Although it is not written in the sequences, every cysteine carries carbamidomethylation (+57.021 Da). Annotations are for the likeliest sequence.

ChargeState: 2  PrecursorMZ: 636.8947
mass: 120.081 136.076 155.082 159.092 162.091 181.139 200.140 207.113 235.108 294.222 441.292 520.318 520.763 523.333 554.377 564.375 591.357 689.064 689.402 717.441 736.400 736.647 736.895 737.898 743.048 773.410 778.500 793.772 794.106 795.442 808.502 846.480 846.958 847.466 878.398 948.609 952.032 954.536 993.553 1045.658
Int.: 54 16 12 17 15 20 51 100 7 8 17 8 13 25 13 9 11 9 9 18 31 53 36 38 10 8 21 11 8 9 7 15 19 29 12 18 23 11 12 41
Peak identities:
mz,ion
778.500,y7
948.609,y9 +GI
1045.658,y10 +P
523.333,y10++
200.140,a2
First choice: NIPGITLLNVSK(+4)
Conf.: favoured

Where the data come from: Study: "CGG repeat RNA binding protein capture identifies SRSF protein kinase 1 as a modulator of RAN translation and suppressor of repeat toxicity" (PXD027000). Taxonomy: Homo sapiens. Recorded for this sample: strain: HEK293T; material: cells; extract: FLAG pull-down of PP7-tagged RNA. Digested with trypsin. Instrument: Orbitrap Fusion (fragmentation by HCD).